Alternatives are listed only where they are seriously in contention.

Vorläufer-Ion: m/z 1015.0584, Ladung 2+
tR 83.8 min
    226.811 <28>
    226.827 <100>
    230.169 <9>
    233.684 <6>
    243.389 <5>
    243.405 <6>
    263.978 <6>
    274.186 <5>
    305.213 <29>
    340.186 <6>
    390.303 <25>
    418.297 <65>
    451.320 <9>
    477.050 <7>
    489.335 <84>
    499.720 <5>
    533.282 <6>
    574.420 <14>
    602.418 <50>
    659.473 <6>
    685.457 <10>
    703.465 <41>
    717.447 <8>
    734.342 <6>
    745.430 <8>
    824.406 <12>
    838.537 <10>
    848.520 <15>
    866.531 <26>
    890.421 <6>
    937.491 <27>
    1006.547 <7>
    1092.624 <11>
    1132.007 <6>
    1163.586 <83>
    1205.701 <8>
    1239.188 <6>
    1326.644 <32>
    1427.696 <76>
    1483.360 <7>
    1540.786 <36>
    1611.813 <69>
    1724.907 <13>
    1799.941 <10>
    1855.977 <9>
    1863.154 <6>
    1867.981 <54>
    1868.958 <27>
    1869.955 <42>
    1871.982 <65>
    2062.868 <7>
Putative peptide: [TMTpro]-LAITYPEIYQMQVR
Confidence in the match: 99%
Formula: C87[13C]7H150N20[15N]2O25S
Calculated mass: 2028.1039 Da
Explained intensity: 62%
Bonds covered: 9 of 13
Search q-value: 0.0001
Protein's organism: Bdellovibrio bacteriovorus
Residues whose order the peaks leave open: P6-E7, Y9-Q10, M11-Q12, V13-R14
Explained peaks: y2 (274.186), intact tag (305.213), int PEI (340.186), a1 (390.303), b1 (418.297), b2 (489.335), y4 (533.282), a3 (574.420), b3 (602.418), b4-H2O (685.457), b4 (703.465), y6 (824.406), a5 (838.537), b5-H2O (848.520), b5 (866.531), y7 (937.491), p-NH3++ (1006.547), b7 (1092.624), y9 (1163.586), b8 (1205.701), y10 (1326.644), y11 (1427.696), y12 (1540.786), y13 (1611.813)

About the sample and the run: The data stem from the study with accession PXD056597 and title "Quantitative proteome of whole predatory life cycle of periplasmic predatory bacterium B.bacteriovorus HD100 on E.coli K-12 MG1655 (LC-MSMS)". This one is from Bdellovibrio bacteriovorus HD100. Conditions of this sample: strain: HD100 and K-12 MG1655; material: cell pellet; genotype: wild type; medium: Ca/HEPES buffer. Digestion: trypsin. Instrument used: Orbitrap Fusion Lumos.